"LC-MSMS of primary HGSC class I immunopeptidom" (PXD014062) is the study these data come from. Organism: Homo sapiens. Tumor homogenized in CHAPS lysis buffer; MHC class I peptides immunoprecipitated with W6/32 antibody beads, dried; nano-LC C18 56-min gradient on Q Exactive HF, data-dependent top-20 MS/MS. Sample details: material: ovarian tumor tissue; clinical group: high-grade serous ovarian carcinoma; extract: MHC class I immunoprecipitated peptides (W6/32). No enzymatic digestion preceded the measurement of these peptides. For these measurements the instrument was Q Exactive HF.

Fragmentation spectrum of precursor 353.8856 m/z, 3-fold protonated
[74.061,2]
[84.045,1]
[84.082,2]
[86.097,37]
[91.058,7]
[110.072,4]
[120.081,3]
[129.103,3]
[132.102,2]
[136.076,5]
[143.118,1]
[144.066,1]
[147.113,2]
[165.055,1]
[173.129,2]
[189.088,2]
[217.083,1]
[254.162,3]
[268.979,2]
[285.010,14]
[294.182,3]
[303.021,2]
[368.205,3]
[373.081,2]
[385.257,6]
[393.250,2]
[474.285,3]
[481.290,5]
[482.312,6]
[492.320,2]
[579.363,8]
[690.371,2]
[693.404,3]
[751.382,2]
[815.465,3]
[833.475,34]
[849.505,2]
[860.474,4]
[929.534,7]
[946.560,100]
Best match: IPRNPPPRL
Estimated probability: 99%
Modified residues: none | Chemical formula: C48H82N16O11 | Precursor mass error: +0.1 ppm | Matched intensity: 62% | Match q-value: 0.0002 | Order not fixed by the main ion series: P7-R8
Peaks accounted for: 86.097 -> imm(L/I); 132.102 -> y1+; 254.162 -> int PR; 368.205 -> int PRN; 385.257 -> y3+; 481.290 -> b4+; 482.312 -> y4+; 579.363 -> y5+; 693.404 -> y6+; 849.505 -> y7+; 929.534 -> y8-NH3+; 946.560 -> y8+